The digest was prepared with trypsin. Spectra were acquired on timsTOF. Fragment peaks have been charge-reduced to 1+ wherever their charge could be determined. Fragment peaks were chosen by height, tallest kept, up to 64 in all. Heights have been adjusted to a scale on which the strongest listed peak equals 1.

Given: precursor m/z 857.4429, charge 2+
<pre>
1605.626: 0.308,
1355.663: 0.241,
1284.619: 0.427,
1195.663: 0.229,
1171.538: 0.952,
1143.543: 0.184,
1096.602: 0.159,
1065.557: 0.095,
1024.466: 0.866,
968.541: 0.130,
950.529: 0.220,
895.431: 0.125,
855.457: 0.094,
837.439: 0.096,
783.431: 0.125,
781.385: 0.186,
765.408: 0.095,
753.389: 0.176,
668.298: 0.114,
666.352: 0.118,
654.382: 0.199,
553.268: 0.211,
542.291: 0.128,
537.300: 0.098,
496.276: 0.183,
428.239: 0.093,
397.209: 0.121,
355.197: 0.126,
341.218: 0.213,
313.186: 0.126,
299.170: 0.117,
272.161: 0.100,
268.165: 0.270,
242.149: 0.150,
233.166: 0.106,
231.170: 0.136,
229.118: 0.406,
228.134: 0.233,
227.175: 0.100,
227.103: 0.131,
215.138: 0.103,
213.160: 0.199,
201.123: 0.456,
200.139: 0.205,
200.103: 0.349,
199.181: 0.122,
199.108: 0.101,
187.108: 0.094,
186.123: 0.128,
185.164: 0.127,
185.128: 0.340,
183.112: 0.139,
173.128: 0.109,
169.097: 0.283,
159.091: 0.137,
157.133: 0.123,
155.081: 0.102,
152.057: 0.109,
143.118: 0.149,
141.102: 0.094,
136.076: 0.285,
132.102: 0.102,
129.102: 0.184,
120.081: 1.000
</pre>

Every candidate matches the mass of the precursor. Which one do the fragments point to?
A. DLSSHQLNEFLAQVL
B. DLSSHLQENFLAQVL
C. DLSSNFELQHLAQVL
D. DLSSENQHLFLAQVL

The answer is A, DLSSHQLNEFLAQVL. Looking at matched b and y ions, we get 10 for A, 8 for B, 6 for C and 7 for D.

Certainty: 0.99
What each peak is: 120.081 immonium F, 132.102 y1, 201.123 a2, 213.160 y2-H2O, 229.118 b2, 231.170 y2, 299.170 int. AQV, 313.186 int. LAQ, 341.218 y3-H2O, 668.298 b6, 753.389 a7, 781.385 b7, 895.431 b8, 1024.466 b9, 1143.543 a10, 1171.538 b10, 1284.619 b11, 1355.663 b12